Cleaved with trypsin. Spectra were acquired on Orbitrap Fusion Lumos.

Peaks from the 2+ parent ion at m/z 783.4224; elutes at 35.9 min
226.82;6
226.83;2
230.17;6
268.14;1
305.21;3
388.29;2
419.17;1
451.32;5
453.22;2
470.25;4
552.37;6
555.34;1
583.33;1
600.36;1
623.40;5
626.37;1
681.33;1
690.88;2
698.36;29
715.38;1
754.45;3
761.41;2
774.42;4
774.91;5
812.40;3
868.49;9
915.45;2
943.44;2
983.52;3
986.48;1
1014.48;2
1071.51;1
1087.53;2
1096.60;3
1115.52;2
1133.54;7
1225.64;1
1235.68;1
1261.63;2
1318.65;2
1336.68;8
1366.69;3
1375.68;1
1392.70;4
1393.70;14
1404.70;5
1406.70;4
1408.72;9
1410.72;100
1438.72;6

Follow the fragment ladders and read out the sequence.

Precursor record: m/z 783.4224 | charge 2+ | neutral mass 1564.830 Da.

The y series is read from the C-terminus and starts from water plus a proton (19.018):
y1 451.32: +432.30 = K(+304.21)
y2 552.37: +101.05 = T
y3 623.40: +71.03 = A
y4 754.45: +131.05 = M
y5 868.49: +114.04 = N
y6 983.52: +115.03 = D
y7 1096.60: +113.08 = L/I
Final y -> MH+: 469.24 = a gap (residues unknown)

For the b series, read from the N-terminus and start from a proton (1.007):
b ion 470.25: +469.24 = a gap (residues unknown)
b ion 583.33: +113.08 = L/I
b ion 698.36: +115.03 = D
b ion 812.40: +114.04 = N
b ion 943.44: +131.04 = M
b ion 1014.48: +71.04 = A
b ion 1115.52: +101.04 = T
Beyond the last b ion, up to the whole peptide (MH+, less water): 432.31 = K(+304.21)

From these steps alone: [469.24]LDNMATK[TMTpro]. Each L may be isoleucine.

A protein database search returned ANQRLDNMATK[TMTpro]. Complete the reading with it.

ANQR accounts for the 469.24 gap (calc. 469.240).
Peptide mass: 1564.832 Da (calculated).

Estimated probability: 0.99
Explained peaks: 451.32 = y1; 552.37 = y2; 623.40 = y3; 754.45 = y4; 868.49 = y5; 983.52 = y6; 1096.60 = y7; 690.88 = y9(2+); 470.25 = b4; 583.33 = b5; 698.36 = b6; 812.40 = b7; 943.44 = b8; 1014.48 = b9; 1115.52 = b10; 1235.68 = y8-NH3; 453.22 = b4-NH3; 681.33 = b6-NH3; 555.34 = a5; 915.45 = a8; 986.48 = a9; 1087.53 = a10; 774.42 = parent-H2O(2+); 774.91 = parent-NH3(2+); 305.21 = whole tag